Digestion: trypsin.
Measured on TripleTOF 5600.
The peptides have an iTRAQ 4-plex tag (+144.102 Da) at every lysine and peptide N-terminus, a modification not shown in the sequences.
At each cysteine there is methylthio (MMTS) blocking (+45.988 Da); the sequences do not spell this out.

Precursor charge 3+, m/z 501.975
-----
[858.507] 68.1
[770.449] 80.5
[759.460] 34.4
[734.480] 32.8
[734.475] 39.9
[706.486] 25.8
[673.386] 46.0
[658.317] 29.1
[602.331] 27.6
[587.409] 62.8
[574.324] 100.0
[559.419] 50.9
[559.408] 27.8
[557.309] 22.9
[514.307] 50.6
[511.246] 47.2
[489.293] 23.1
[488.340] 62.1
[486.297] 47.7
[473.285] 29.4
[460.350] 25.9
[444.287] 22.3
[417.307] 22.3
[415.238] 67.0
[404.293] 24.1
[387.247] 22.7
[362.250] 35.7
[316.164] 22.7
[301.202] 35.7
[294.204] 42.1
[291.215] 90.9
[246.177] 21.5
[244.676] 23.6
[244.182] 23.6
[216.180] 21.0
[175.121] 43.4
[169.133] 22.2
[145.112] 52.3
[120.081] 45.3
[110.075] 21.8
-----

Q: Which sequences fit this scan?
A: {"KAVFPVAGLGTR": "99%"}

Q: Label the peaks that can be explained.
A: 120.081 -> Imm-F; 175.121 -> y1; 244.676 -> b2²⁺; 294.204 -> b3²⁺; 316.164 -> y3-NH3; 417.307 -> b1; 460.350 -> a2; 488.340 -> b2; 557.309 -> y6-NH3; 559.419 -> a3; 574.324 -> y6; 587.409 -> b3; 673.386 -> y7; 706.486 -> a4; 734.480 -> b4; 770.449 -> y8

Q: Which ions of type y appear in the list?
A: y1, y6, y7 and y8.

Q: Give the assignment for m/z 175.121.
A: m/z 175.121 is identified as y1, representing the last residue (R), charge 1+.

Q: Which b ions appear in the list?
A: b1, b2, b3 and b4.